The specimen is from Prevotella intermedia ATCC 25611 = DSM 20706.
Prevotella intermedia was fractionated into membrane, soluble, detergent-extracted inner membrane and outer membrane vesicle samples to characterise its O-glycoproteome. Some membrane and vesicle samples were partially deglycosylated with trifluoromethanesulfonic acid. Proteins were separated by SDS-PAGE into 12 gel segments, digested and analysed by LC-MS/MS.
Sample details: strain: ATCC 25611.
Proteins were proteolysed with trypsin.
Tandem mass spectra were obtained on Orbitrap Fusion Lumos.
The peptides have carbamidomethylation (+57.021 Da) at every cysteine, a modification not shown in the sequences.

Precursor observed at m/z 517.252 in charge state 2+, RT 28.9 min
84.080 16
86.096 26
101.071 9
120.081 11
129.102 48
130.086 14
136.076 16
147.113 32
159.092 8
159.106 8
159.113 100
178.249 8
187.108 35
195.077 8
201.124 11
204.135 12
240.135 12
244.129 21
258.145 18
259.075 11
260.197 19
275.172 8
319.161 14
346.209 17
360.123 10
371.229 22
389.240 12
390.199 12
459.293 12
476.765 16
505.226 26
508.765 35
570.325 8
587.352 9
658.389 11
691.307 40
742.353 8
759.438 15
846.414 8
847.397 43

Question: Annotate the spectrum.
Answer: imm. K-NH3 (84.080), y(1)-H2O (129.102), y(1)-NH3 (130.086), y(1) (147.113), imm. W (159.092), a(2) (159.113), b(2) (187.108), y(2) (204.135), b(3) (244.129), y(3) (319.161), y(4) (390.199), y(5) (505.226), y(6) (691.307), y(8) (847.397)

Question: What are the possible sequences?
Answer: SVGVWN(+0.98)ADGK, 0.99

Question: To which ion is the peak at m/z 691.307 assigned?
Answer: m/z 691.307 is due to y(6), that is, the last 6 residues (WNADGK), charge 1+.

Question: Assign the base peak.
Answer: Peak m/z 159.113 -> a(2): the first 2 residues (SV), charge 1+, minus CO.

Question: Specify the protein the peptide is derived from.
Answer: 50S ribosomal protein L7/L12 (CTM62_08295, A0A2D3L826), residues 107 to 116 (not unique: other genes encoding it, 13).

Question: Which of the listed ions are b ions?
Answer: b2 and b3.